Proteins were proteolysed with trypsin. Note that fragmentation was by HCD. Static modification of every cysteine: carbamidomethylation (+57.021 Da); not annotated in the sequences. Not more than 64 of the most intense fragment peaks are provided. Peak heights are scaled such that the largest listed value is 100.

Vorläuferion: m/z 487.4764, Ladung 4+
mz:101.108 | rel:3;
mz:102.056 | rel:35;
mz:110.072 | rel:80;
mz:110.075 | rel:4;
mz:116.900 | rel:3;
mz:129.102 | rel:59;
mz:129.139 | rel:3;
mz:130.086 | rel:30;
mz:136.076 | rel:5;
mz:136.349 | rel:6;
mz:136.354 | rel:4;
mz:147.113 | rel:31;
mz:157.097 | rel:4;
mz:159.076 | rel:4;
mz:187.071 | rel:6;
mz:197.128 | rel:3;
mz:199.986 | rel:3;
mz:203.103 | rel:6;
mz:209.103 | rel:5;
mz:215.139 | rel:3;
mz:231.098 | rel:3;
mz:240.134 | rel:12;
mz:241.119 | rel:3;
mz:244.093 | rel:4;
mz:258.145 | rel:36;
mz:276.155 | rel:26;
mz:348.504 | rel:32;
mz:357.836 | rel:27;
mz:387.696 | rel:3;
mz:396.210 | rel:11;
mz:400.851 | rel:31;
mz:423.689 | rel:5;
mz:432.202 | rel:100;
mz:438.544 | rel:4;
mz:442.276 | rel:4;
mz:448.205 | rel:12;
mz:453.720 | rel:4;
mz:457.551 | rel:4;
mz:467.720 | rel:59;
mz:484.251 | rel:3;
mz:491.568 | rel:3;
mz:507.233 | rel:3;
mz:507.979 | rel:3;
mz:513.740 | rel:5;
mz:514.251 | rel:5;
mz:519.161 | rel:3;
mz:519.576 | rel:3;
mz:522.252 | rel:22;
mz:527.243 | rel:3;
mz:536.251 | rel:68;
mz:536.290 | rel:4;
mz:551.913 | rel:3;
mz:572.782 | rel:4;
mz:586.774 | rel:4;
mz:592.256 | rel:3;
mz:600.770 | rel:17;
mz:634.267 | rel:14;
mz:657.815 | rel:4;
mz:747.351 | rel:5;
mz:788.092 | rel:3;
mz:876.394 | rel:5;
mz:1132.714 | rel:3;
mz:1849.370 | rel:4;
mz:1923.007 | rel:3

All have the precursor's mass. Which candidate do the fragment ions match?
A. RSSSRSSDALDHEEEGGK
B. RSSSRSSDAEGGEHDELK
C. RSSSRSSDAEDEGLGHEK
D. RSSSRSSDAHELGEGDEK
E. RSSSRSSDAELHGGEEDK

D fits best. b and y ions that find a matching peak: 4 for A, 4 for B, 5 for C, 16 for D and 8 for E.

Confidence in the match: almost certain
Peak identities: 147.113 = y1 +K, 276.155 = y2 +E, 448.205 = y4 +GD, 634.267 = y6 +GE, 747.351 = y7 +L, 876.394 = y8 +E, 507.233 = y9++ +H, 432.202 = b8++, 467.720 = b9++ +A, 536.251 = b10++ +H, 357.836 = b10+++, 600.770 = b11++ +E, 400.851 = b11+++, 438.544 = b12+++ +L, 457.551 = b13+++ +G, 519.576 = b15+++ +EG, 129.102 = y1-H2O, 130.086 = y1-NH3, 258.145 = y2-H2O, 423.689 = b8-NH3++, 527.243 = b10-H2O++, 592.256 = b11-NH3++, 159.076 = int DA-CO, 187.071 = int DA, 209.103 = int AH, 244.093 = int GEG, 101.108 = imm(K), 102.056 = imm(E), 110.072 = imm(H)